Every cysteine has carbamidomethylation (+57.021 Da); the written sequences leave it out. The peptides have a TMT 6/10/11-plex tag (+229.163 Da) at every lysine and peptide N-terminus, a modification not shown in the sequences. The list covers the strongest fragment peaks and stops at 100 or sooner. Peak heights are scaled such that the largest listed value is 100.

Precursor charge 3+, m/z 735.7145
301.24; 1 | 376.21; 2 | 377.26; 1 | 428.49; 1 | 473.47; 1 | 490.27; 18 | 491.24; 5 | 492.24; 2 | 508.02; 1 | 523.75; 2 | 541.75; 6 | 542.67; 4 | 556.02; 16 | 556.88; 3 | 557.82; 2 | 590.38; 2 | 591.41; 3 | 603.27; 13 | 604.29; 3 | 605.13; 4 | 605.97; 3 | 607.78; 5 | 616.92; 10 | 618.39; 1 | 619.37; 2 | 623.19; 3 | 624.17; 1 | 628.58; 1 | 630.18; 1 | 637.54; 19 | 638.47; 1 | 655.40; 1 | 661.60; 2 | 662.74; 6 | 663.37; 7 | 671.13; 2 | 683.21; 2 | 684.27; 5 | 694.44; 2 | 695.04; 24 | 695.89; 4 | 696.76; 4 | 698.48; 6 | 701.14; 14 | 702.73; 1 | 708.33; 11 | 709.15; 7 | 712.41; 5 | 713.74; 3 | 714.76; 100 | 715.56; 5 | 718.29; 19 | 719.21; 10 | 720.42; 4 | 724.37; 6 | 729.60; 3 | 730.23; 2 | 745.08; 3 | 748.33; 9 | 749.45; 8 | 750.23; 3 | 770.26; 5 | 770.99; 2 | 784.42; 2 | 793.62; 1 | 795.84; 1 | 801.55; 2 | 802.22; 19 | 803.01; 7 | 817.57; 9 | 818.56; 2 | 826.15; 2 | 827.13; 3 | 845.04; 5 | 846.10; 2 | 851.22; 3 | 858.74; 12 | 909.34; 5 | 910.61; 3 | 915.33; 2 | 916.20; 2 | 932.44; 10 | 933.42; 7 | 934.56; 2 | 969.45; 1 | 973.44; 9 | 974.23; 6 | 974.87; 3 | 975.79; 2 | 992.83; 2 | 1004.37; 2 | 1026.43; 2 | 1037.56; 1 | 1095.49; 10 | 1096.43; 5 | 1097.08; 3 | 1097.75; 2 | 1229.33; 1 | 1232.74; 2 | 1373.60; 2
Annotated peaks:
m/z 376.21: y1
m/z 490.27: y2
m/z 603.27: y3
m/z 718.29: y4
m/z 817.57: y5
m/z 932.44: y6
m/z 1095.49: y7
m/z 616.92: y8++
m/z 619.37: b3
m/z 748.33: b4
m/z 973.44: b6
m/z 556.02: b7++
m/z 637.54: b8++
m/z 695.04: b9++
m/z 802.22: b11++
m/z 858.74: b12++
m/z 491.24: y2 isotope
m/z 604.29: y3 isotope
m/z 719.21: y4 isotope
m/z 818.56: y5 isotope
m/z 933.42: y6 isotope
m/z 1096.43: y7 isotope
ID: M(+15.99)ELEPQHYDVDINK - confident
Precursor mass error: +1.2 ppm; Matched intensity: 40%; Backbone bonds with an ion: 10 of 13; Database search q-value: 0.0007; Protein match: Pleckstrin homology domain-containing family A member 6 (PLEKHA6, Q9Y2H5); Protein positions: 903-916; Taxon: Homo sapiens; Observed mass: 2204.122 Da; Order not shown by the fragments: M1-L3, P5-Q6

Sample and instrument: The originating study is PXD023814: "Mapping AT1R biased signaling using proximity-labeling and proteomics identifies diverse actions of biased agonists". organism=Homo sapiens. Sample details: material: cells (streptavidin-enriched proximity-labeled proteins); genotype: doxycycline-inducible AT1R-APEX overexpression; extract: biotin-streptavidin enrichment; method: TMT multiplexed labeling, Orbitrap. Digestion protease: trypsin. The spectra were recorded with CID fragmentation. Fragment tolerance: 0.5 m/z.